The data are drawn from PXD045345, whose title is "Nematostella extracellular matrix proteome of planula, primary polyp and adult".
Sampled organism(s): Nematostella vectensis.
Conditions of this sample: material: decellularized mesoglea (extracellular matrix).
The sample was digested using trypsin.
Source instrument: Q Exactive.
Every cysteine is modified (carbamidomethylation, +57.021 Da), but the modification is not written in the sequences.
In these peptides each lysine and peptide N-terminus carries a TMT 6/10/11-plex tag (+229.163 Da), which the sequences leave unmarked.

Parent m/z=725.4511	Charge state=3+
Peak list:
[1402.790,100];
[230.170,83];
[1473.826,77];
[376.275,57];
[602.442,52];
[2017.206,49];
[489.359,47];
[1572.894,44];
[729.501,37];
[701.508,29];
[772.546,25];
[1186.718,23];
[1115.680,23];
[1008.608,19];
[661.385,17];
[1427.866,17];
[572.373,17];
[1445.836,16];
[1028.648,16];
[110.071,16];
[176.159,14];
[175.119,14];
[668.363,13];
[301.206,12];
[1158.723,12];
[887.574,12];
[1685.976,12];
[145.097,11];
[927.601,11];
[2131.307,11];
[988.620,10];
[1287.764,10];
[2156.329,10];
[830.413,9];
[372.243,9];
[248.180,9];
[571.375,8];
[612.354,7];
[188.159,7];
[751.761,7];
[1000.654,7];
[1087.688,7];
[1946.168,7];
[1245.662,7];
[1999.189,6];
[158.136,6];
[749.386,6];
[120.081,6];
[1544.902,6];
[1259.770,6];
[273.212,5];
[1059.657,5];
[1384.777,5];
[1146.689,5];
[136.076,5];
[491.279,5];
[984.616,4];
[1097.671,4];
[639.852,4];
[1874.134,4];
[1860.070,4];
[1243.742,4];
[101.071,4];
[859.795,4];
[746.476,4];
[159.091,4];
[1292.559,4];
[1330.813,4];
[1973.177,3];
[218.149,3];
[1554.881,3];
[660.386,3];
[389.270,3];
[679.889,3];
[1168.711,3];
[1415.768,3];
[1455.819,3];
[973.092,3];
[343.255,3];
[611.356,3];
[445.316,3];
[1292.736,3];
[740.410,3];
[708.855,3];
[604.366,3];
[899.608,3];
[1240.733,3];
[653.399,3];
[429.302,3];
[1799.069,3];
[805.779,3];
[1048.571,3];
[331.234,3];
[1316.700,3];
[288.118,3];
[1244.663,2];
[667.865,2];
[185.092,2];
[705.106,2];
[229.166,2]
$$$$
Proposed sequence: AAKPTTSATDAVLLK (firm)
Molecular formula: C89[13C]12H175N20[15N]3O28; Monoisotopic mass: 2173.3291 Da; Precursor mass error: +1.1 ppm; Matched intensity: 66%; Cleavages seen: 13 of 14; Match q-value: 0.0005; Protein: Inositol 1,4,5-trisphosphate receptor (NEMVEDRAFT_v1g244707, A7SEK1); Order taken from the database: P4-T5
Ions assigned: 376.275 y1+, 489.359 y2+, 602.442 y3+, 701.508 y4+, 772.546 y5+, 887.574 y6+, 988.620 y7+, 1059.657 y8+, 1146.689 y9+, 1445.836 y12+, 1874.134 y14+, 301.206 b1+, 372.243 b2+, 729.501 b3+, 927.601 b5+, 1028.648 b6+, 1115.680 b7+, 1186.718 b8+, 1287.764 b9+, 1402.790 b10+, 1473.826 b11+, 1572.894 b12+, 1685.976 b13+, 1799.069 b14+, 1097.671 b7-H2O+, 1168.711 b8-H2O+, 1384.777 b10-H2O+, 1455.819 b11-H2O+, 1554.881 b12-H2O+, 273.212 a1+, 899.608 a5+, 1000.654 a6+, 1087.688 a7+, 1158.723 a8+, 1259.770 a9+, 1544.902 a12+, 288.118 internal-ATD, 429.302 internal-AK, 230.170 tag ion